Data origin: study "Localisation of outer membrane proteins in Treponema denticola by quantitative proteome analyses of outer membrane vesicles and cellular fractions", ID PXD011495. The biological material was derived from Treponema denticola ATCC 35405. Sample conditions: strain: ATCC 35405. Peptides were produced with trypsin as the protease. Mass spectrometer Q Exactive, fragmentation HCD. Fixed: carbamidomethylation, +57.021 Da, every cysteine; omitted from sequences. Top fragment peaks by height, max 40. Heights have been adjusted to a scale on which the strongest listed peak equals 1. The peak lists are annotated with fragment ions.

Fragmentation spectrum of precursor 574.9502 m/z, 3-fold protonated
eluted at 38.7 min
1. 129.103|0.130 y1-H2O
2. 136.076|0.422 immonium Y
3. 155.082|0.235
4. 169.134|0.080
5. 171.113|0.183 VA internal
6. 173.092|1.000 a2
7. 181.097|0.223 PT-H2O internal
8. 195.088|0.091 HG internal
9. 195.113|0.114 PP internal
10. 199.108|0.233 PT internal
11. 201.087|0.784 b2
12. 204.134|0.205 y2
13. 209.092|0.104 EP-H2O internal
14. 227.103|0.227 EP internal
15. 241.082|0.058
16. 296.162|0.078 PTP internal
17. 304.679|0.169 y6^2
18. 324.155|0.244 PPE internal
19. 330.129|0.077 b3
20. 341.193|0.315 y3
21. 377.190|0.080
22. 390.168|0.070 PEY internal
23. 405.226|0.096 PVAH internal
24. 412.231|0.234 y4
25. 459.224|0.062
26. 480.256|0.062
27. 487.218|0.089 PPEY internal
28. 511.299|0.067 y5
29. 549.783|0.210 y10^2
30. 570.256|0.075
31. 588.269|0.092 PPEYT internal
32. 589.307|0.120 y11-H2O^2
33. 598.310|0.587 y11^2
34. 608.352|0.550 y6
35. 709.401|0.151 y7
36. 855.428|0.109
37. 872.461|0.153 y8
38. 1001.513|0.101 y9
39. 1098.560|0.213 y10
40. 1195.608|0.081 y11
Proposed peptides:
1) AEEPTPPEYTPVAHGK (99%)
Modified residues: none; Elemental formula: C77H115N19O26; Calculated mass: 1721.8261 Da; Precursor mass error: +1.6 ppm; Share of listed intensity explained: 91%; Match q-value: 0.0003; Order taken from the database: A1-E2, P4-T5, G15-K16